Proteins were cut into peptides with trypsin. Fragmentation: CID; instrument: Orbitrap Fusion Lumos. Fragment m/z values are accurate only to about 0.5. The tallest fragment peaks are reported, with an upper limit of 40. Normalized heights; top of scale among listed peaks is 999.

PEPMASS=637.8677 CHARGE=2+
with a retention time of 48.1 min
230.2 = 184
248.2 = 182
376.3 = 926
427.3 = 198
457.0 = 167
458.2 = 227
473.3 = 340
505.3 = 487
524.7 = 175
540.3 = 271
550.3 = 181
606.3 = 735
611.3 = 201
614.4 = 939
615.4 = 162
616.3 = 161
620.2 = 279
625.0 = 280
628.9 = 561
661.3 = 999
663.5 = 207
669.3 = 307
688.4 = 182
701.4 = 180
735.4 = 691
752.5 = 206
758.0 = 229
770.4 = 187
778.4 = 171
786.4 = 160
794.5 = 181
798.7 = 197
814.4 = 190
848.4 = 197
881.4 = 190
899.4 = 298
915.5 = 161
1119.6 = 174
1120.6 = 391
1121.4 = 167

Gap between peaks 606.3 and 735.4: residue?
The spacing comes out at 129.1. That corresponds to glutamate (E), residue mass 129.0.

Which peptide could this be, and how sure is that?
ILEALETEK(+229.16)
Est. probability: 90%

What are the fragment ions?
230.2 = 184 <?>
248.2 = 182 <?>
376.3 = 926 <y1>
427.3 = 198 <b4>
457.0 = 167 <?>
458.2 = 227 <?>
473.3 = 340 <?>
505.3 = 487 <y2>
524.7 = 175 <y7++>
540.3 = 271 <b5>
550.3 = 181 <?>
606.3 = 735 <y3>
611.3 = 201 <?>
614.4 = 939 <?>
615.4 = 162 <?>
616.3 = 161 <?>
620.2 = 279 <?>
625.0 = 280 <?>
628.9 = 561 <precursor-H2O++>
661.3 = 999 <?>
663.5 = 207 <?>
669.3 = 307 <b6>
688.4 = 182 <?>
701.4 = 180 <?>
735.4 = 691 <y4>
752.5 = 206 <?>
758.0 = 229 <?>
770.4 = 187 <b7>
778.4 = 171 <?>
786.4 = 160 <?>
794.5 = 181 <?>
798.7 = 197 <?>
814.4 = 190 <?>
848.4 = 197 <y5>
881.4 = 190 <b8-H2O>
899.4 = 298 <b8>
915.5 = 161 <?>
1119.6 = 174 <?>
1120.6 = 391 <?>
1121.4 = 167 <?>

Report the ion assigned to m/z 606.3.
The m/z 606.3 peak is y3, meaning the last 3 residues (TEK), charge 1+.

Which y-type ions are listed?
y1, y2, y3, y4, y5 and y7.

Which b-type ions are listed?
b4, b5, b6, b7 and b8.

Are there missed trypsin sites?
Missed sites: 0.